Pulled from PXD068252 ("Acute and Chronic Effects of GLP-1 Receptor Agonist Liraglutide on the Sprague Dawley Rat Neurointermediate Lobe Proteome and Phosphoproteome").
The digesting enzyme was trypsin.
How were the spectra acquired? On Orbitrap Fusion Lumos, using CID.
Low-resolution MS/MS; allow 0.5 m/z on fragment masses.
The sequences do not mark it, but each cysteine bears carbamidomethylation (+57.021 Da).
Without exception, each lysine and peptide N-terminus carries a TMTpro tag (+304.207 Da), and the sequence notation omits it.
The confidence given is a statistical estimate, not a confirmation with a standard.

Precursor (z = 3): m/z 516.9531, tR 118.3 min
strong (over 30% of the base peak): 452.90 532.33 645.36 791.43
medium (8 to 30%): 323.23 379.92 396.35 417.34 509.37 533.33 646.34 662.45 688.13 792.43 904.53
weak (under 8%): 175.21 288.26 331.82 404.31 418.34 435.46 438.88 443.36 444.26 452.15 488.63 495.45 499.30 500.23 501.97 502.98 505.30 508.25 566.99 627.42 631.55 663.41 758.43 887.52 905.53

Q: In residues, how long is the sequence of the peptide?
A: Length: 10 residues.

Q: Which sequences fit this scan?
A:
#1 DIEEIIDELR (confidence 99%)

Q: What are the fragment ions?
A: {"b5++": 452.90, "y5": 645.36, "y4": 532.33, "b4": 791.43, "b5": 904.53, "y5 isotope": 646.34, "b4++": 396.35, "b4 isotope": 792.43, "b9++": 688.13, "y6++": 379.92, "b3": 662.45, "y3": 417.34, "y5++": 323.23, "b8++": 631.55, "b5 isotope": 905.53, "y6": 758.43, "y2": 288.26, "b7++": 566.99, "y3 isotope": 418.34, "a2": 505.30, "y7": 887.52, "y1": 175.21, "y5-H2O": 627.42, "b3 isotope": 663.41}

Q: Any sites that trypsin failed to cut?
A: No.